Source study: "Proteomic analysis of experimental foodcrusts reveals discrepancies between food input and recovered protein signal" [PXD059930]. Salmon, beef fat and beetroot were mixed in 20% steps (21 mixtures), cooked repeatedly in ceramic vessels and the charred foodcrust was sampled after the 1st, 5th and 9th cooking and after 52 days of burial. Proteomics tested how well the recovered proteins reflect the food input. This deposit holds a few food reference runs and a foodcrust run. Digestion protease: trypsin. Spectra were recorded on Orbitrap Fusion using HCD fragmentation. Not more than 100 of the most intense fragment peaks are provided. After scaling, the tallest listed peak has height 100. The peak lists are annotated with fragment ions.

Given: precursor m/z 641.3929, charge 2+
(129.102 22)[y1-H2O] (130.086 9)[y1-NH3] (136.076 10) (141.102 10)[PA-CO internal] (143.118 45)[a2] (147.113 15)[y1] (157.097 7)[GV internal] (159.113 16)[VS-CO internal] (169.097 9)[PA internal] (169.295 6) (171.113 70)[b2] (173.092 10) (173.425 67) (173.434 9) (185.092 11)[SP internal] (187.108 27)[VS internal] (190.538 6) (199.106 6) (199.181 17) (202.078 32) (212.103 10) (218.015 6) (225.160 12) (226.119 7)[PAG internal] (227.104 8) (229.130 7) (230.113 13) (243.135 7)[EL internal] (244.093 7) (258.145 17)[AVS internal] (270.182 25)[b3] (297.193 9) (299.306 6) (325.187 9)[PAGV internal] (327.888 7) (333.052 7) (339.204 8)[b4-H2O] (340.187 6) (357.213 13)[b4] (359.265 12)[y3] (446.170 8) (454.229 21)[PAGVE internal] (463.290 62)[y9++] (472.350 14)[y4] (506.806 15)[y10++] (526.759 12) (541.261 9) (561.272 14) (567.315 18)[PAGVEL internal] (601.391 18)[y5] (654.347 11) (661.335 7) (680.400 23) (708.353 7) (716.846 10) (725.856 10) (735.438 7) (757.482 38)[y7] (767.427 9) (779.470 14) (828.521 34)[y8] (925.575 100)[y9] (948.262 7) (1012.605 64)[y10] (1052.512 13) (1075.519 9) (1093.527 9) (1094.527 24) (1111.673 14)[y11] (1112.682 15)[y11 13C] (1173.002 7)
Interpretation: VAVSPAGVELLVK (99%)
Formula: C59H104N14O17; Share of listed intensity explained: 62%; Bond coverage: 9 of 12; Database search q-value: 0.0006